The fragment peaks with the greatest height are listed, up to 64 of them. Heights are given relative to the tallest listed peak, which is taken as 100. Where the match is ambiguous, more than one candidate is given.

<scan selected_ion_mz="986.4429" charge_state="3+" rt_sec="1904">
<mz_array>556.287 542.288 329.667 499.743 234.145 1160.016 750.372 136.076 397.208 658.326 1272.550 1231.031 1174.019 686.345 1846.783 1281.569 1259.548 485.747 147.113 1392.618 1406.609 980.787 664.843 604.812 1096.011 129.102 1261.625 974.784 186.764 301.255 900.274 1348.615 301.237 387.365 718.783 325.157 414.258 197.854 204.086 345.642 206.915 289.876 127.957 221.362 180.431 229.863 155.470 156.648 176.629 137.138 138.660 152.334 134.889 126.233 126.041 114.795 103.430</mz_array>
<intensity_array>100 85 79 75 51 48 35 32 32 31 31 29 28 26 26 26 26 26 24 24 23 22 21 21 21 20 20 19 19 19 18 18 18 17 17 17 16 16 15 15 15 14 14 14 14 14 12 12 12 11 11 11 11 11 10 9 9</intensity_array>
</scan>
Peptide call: RTREDGPWIPYQYYSGSC(+57.02)ENTYSK (strong)
Calculated mass: 2956.3086 Da
Precursor mass error: -0.6 ppm
Explained intensity: 39%
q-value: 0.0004
Protein: Laminin subunit gamma-1 (LAMC1, P11047)
Neutral mass: 2956.307 Da
Stretches of unproven order: R1-R3, E4-D5, G6-W8, Y13-T21
Fragment assignments:
m/z 147.113: y1
m/z 234.145: y2
m/z 397.208: y3
m/z 414.258: b3
m/z 658.326: b5
m/z 329.667: b5²⁺
m/z 499.743: b8²⁺
m/z 556.287: b9²⁺
m/z 604.812: b10²⁺
m/z 686.345: b11²⁺
m/z 750.372: b12²⁺
m/z 129.102: y1-H2O
m/z 136.076: immonium Y

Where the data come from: The biological source of the sample is Homo sapiens. Sample details: run type: fraction series; material: purified dynactin complex from brain; treatment: BS3 crosslinking; dose: 1.5 mM BS3; time: 2 hours crosslinking at 4 °C; extract: peptide size exclusion crosslink enrichment; fraction: SEC fraction 10. Proteolysis: trypsin. The peptides were measured on Orbitrap Fusion Lumos.